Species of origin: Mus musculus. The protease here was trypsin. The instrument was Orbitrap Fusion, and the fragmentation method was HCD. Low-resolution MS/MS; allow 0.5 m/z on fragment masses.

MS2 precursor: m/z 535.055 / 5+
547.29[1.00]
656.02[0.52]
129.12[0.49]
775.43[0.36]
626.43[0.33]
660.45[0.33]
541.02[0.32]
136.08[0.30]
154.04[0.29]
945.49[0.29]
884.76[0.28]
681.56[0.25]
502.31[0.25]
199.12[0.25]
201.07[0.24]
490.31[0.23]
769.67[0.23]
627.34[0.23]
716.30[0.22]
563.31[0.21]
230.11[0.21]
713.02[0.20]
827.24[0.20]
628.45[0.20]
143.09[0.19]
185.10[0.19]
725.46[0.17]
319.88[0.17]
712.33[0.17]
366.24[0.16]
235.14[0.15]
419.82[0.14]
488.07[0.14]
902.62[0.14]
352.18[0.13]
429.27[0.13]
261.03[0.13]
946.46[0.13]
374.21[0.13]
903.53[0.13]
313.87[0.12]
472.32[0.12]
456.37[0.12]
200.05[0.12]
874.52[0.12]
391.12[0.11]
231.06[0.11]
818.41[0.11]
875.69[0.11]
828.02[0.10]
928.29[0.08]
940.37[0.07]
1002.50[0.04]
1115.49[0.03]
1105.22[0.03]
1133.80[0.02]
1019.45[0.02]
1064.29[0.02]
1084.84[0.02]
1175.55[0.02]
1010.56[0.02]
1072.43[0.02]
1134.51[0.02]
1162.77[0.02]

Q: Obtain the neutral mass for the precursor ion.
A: 2670.239 Da, i.e. (m/z − 1.00728) × 5.

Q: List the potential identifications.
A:
#1 KETESEAEDDNLDDLERHLREK, near certain, 99%

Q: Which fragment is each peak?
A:
129.12 y1-H2O
230.11 a2
419.82 y6++
488.07 b4
541.02 y8++
547.29 a5
656.02 y10++
681.56 b12++
712.33 y11++
769.67 y12++
775.43 b7
827.24 y13++
884.76 y14++
1002.50 b9-NH3
1019.45 b9
1064.29 b18++
1134.51 b10

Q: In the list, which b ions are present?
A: b4, b7, b9, b10, b12 and b18.

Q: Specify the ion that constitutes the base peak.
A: m/z 547.29 is due to a5, that is, the first 5 residues (KETES), charge 1+, minus CO.

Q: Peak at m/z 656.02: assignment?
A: The peak at m/z 656.02 comes from y10++, that is, the last 10 residues (DDLERHLREK), charge 2+.